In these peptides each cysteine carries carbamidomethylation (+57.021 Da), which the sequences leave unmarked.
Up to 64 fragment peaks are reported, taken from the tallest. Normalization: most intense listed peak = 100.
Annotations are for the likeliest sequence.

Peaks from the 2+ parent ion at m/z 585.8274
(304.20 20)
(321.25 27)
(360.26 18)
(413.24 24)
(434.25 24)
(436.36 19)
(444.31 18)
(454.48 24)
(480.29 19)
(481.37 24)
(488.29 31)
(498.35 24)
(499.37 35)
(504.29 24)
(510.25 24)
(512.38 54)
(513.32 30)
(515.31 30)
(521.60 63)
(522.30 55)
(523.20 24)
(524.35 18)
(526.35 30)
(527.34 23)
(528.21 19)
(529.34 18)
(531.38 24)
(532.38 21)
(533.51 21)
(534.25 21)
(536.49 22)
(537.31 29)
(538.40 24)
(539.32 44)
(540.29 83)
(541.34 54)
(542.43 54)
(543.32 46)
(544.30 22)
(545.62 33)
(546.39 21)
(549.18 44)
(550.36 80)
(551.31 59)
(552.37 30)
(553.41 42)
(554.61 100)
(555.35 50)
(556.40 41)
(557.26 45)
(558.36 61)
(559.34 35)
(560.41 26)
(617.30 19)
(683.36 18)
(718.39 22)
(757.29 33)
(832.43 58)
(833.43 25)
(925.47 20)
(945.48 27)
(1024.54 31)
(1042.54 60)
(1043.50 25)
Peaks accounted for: y4 = 488.29, y5 = 617.30, y6 = 718.39, y7 = 832.43, y8 = 945.48, y9 = 1042.54, b6 = 683.36, b8 = 925.47, b9 = 1024.54, b3-H2O = 321.25, b4-NH3 = 436.36, b5-NH3 = 537.31, y7 M+1 = 833.43, y9 M+1 = 1043.50
Suggested sequence: KPLNTENQVK, 99%
PTMs: none | Formula: C50H87N15O17 | Precursor error: -0.2 ppm | Share of listed intensity explained: 19% | Cleavages seen: 8 of 9 | Species: Trypanosoma cruzi

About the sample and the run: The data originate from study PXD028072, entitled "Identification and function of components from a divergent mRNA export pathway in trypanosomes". The sample originates from Trypanosoma cruzi Dm28c. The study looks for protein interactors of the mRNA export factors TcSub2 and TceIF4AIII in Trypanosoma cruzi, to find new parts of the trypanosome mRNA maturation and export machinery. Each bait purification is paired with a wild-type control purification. Digestion enzyme: trypsin. These spectra were measured on LTQ Orbitrap XL ETD. Fragment masses are of low resolution, good to about 0.5 m/z.